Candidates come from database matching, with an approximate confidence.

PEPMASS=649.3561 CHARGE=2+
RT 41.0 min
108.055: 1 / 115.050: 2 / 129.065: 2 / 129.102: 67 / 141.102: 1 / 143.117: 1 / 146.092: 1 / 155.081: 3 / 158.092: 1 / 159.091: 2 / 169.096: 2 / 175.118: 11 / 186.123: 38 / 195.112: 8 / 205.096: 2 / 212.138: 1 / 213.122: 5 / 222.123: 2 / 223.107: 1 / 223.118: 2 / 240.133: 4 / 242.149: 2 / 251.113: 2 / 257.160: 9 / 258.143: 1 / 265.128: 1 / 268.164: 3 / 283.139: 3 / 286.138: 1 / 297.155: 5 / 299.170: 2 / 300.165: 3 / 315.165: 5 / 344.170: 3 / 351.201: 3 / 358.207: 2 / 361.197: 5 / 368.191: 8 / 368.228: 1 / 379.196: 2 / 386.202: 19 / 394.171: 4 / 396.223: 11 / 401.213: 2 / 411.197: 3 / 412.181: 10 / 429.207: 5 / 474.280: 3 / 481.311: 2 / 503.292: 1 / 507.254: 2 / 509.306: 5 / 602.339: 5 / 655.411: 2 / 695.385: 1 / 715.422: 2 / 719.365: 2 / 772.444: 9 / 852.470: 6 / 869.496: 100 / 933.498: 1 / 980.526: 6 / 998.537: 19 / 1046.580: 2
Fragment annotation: 175.118: y1 +R, 361.197: y2 +W, 474.280: y3 +I, 602.339: y4 +Q, 715.422: y5 +L, 772.444: y6 +G, 869.496: y7 +P, 998.537: y8 +E, 115.050: b1 +[Carbamyl]-A, 300.165: b3 +GK, 429.207: b4 +E, 158.092: y1-NH3, 344.170: y2-NH3, 852.470: y7-NH3, 980.526: y8-H2O, 283.139: b3-NH3, 411.197: b4-H2O, 412.181: b4-NH3, 401.213: a4, 155.081: int. PG, 186.123: int. GK, 240.133: int. KE-H2O, 242.149: int. LQ, 258.143: int. KE, 268.164: int. PGL, 297.155: int. GKE-H2O, 299.170: int. GLQ, 315.165: int. GKE, 396.223: int. PGLQ, 509.306: int. PGLQI, 695.385: int. PGLQIW, 159.091: immonium W
Proposed peptide: [Carbamyl]-AGKEPGLQIWR
Confidence in the match: 98%
Intensity explained: 64%
Bond coverage: 9 of 10
Source protein: Gelsolin (GSN, P06396)
Protein positions: 62-72
Taxon: Homo sapiens
Precursor neutral mass: 1296.698 Da
Residues the ladder does not order: G2-K3

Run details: Sample from Homo sapiens. Sample conditions: clinical group: histologically normal; time: adult; material: platelets; extract: basic reversed-phase peptide fractionation; method: basic reversed-phase fractionation, LTQ Orbitrap Velos; fraction: 12. Digestion was done with trypsin. Fragmentation: HCD.